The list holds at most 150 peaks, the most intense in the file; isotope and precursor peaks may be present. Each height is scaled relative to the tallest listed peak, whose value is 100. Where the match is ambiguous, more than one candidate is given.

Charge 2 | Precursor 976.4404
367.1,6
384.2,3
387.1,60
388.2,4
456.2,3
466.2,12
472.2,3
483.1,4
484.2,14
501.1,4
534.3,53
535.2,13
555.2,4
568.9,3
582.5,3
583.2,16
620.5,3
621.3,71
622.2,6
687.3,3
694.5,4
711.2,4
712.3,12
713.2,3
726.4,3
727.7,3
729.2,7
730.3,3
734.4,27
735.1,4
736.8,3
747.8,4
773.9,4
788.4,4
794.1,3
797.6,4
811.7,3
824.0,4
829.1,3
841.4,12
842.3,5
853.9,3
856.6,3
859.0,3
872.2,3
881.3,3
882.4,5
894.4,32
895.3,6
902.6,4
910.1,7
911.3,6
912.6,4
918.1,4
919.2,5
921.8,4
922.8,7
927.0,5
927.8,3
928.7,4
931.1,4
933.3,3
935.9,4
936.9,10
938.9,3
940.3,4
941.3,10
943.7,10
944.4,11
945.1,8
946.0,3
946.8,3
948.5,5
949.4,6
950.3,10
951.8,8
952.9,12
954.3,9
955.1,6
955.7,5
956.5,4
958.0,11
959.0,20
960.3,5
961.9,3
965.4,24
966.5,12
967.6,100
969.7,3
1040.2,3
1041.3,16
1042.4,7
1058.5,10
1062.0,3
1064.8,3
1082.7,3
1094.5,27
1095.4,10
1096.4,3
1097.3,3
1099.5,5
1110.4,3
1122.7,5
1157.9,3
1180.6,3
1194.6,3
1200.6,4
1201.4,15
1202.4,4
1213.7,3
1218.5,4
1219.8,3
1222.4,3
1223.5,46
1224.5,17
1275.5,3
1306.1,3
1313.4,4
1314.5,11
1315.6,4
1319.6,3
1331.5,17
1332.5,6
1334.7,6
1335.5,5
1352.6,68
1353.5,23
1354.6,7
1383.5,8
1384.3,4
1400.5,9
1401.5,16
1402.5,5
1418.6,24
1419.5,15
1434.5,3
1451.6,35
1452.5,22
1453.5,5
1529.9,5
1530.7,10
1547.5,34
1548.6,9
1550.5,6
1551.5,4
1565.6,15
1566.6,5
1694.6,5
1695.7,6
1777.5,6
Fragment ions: b4-H2O 384.2, y3 387.1, y3 13C 388.2, b5-NH3 484.2, b5 501.1, y4 534.3, y4 13C 535.2, b6-NH3 583.2, y5 621.3, y5 13C 622.2, b7-H2O 711.2, b7-NH3 712.3, b7-NH3 13C 713.2, b7 729.2, b7 13C 730.3, y6 734.4, b8-NH3 841.4, b8-NH3 13C 842.3, y7 894.4, y7 13C 895.3, y8 965.4, y8 13C 966.5, precursor-H2O(2+) 967.6, b10 1058.5, y9 1094.5, y9 13C 1095.4, b11-NH3 1201.4, b11-NH3 13C 1202.4, b11 1218.5, y10 1223.5, y10 13C 1224.5, b12-NH3 1314.5, b12-NH3 13C 1315.6, b12 1331.5, b12 13C 1332.5, y11 1352.6, y11 13C 1353.5, b13-H2O 1400.5, b13-NH3 1401.5, b13-NH3 13C 1402.5, b13 1418.6, b13 13C 1419.5, y12 1451.6, y12 13C 1452.5, b14 1565.6, b14 13C 1566.6
Candidate: QEGSVVEEEAC(+57.02)LSFPDR (99%)
Modified residues: carbamidomethylation on C11
Calculated monoisotopic mass: 1950.8629 Da
Mass error: +1.7 ppm
Intensity explained: 62%
Bonds covered: 10 of 16

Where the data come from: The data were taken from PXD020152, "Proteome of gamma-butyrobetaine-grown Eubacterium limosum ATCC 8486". The sample originates from Eubacterium limosum. Sample conditions: strain: ATCC 8486; genome: CP019962.1; material: cells; treatment: gamma-butyrobetaine as growth substrate; dose: 50 mM; medium: defined anaerobic low salt medium. Digestion was done with trypsin. Spectra were acquired on Orbitrap Fusion. Fragment masses are of low resolution, good to about 0.5 m/z.